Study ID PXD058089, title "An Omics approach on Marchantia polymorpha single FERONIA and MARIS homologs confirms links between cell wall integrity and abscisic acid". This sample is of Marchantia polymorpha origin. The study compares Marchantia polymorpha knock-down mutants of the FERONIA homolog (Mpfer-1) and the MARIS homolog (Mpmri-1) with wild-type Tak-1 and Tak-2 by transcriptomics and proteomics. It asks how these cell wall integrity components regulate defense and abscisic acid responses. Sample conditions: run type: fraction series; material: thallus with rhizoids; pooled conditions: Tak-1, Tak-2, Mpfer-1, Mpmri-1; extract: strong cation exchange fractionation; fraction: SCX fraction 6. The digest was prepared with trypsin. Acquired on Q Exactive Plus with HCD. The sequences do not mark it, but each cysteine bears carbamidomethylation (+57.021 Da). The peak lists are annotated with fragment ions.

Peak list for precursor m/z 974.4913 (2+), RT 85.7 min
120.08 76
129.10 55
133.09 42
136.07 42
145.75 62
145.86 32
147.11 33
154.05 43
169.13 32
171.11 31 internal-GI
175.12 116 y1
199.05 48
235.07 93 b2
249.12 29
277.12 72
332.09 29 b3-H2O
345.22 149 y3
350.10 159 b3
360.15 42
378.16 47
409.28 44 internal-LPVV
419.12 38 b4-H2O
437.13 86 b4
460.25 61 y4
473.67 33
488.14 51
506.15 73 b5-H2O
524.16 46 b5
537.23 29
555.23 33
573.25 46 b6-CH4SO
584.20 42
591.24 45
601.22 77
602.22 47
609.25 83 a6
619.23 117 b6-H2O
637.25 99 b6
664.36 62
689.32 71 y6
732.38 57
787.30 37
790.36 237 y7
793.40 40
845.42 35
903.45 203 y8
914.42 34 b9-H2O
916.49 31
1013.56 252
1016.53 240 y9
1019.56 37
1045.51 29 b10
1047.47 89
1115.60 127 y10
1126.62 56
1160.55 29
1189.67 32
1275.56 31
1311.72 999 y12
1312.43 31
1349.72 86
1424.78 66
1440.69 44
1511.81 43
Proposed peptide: SM(+15.99)DSSLPVVLITNDDGIR, 99%
Modifications: oxidation on M2
Molecular formula: C81H138N22O31S
Precursor error: +3.2 ppm
Explained intensity: 61%
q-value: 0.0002
Species: Marchantia polymorpha
Neutral mass: 1946.968 Da
Order not shown by the fragments: S1-M2, P7-V8, N13-D14, G16-I17